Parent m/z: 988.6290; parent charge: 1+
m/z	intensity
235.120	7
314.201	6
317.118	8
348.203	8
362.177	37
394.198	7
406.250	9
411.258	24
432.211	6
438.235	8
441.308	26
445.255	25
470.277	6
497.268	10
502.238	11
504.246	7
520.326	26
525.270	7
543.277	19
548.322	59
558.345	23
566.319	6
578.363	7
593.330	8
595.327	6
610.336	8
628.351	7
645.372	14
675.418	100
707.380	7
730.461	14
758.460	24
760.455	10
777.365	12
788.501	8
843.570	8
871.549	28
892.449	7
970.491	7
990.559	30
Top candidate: SLLPHPIIV
Probability correct: 99%
Modified residues: none
Molecular formula: C48H81N11O11
Monoisotopic mass: 987.6117 Da
Bond coverage: 7 of 8
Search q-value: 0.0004
Organism: Homo sapiens
Fragment ions: 441.308: y4, 578.363: y5, 675.418: y6, 788.501: y7, 314.201: b3, 411.258: b4, 548.322: b5, 645.372: b6, 758.460: b7, 871.549: b8, 520.326: a5, 730.461: a7, 235.120: internal PH, 348.203: internal LPH, 445.255: internal LPHP, 558.345: internal PHPII

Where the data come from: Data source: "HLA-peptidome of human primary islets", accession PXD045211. Species sampled: Homo sapiens. The study asks how interferon-alpha changes the HLA class I peptide repertoire presented by pancreatic beta cells, relevant to type 1 diabetes. This dataset holds the validation arm: HLA-I-bound peptides eluted from untreated primary human islet preparations from two non-diabetic donors, each injected twice. Recorded for this sample: material: pancreatic islets; clinical group: non-diabetic donor; treatment: none (untreated); extract: HLA class I-bound peptides (W6/32 immunoprecipitation). Enzyme: none (no digestion step). The mass spectrometer used for acquisition was timsTOF SCP.